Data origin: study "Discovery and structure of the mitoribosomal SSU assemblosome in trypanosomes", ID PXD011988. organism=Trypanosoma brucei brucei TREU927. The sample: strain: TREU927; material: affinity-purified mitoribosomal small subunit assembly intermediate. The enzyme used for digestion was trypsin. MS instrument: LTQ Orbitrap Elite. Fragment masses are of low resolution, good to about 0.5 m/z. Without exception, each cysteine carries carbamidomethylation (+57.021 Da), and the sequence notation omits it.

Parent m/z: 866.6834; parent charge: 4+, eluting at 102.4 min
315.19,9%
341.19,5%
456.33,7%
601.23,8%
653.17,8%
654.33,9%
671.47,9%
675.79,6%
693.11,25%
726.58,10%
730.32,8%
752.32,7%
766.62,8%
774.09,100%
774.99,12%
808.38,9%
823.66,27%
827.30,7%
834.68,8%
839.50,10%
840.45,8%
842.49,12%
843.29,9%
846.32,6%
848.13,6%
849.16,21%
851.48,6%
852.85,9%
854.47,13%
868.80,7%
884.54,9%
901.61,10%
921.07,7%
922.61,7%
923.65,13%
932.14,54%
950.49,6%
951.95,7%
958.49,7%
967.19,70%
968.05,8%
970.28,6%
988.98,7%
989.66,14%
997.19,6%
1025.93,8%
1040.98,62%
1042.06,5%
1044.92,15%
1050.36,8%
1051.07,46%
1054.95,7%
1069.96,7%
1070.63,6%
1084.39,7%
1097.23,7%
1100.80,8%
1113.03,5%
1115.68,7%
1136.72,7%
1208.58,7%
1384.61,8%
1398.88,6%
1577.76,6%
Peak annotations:
601.23  y_4
842.49  y_6 +LQ
989.66  y_7 +F
1136.72  y_8 +F
774.09  y_12^2
823.66  y_13^2 +V
923.65  y_15^2 +LS
967.19  y_16^2 +S
1040.98  y_17^2 +F
1097.23  y_18^2 +L
932.14  y_23^3
315.19  b_3 +NTV
671.47  b_6 +WGL
1100.80  b_9 +WNE
1384.61  b_12 +GNL
693.11  b_12^2
654.33  b_6-NH3
839.50  b_7-H2O
Top candidate: NTVWGLWNEGNLFSLSVPELAFFLQEHCR
Conf.: strong, 90%
Elemental formula: C160H231N41O44S; Mass error: +6.5 ppm; Cleavages seen: 13 of 28; Measured neutral mass: 3462.704 Da; Order taken from the database: N1-V3, W4-L6, W7-E9, G10-N11, L15-S16, P18-A21, L24-Q25, E26-R29